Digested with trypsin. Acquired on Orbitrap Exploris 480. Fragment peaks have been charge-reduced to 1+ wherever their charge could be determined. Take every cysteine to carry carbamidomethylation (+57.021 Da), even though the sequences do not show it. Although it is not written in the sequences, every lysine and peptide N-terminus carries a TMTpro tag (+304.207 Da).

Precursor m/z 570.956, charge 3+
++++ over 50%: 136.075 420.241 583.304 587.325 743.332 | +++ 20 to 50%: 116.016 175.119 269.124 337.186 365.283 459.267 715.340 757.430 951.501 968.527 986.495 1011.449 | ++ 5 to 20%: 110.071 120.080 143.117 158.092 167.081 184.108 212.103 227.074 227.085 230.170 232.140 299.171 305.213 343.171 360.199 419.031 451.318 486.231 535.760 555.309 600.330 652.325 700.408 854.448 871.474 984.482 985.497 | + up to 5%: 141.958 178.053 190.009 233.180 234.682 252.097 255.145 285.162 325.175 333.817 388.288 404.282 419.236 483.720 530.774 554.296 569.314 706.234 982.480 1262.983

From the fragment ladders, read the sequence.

The neutral mass calculated from the precursor m/z 570.956 and charge 3+ is 1709.846 Da.

With water plus a proton (19.018) as the starting point, the y ladder from the C-terminus reads:
y1 175.119: +156.101 = R
y2 232.140: +57.021 = G
y3 360.199: +128.059 = Q
y4 459.267: +99.068 = V
y5 587.325: +128.058 = Q
y6 700.408: +113.083 = L/I
y7 757.430: +57.022 = G
y8 871.474: +114.044 = N
y9 968.527: +97.053 = P
Between the last y ion and the whole peptide (MH+): 742.33 = a gap (residues unknown)

b-ion series, N-terminus onward, starting at 1.007 (a proton):
b1 420.241: +419.234 = D with the terminal +304.21
b2 583.304: +163.063 = Y
b3 743.332: +160.028 = C(+57.02)
b ion 1011.449: +268.117 = a gap consistent with H + M

The sequence assigned to this spectrum is DYCPNGLQVQGR, and its computed mass is 1709.848 Da. Telling L from I takes more than these masses.

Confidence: almost certain
Assigned peaks: y1 at 175.12, y2 at 232.14, y3 at 360.20, y4 at 459.27, y5 at 587.33, y6 at 700.41, y7 at 757.43, y8 at 871.47, y9 at 968.53, b1 at 420.24, b2 at 583.30, b3 at 743.33, b6 at 1011.45, y1-NH3 at 158.09, y3-NH3 at 343.17, y8-NH3 at 854.45, y9-NH3 at 951.50, a2 at 555.31, a3 at 715.34, internal-PN-CO at 184.11, internal-PN at 212.10, internal-PNG at 269.12, internal-GLQ at 299.17, Imm-Y at 136.08, intact tag at 305.21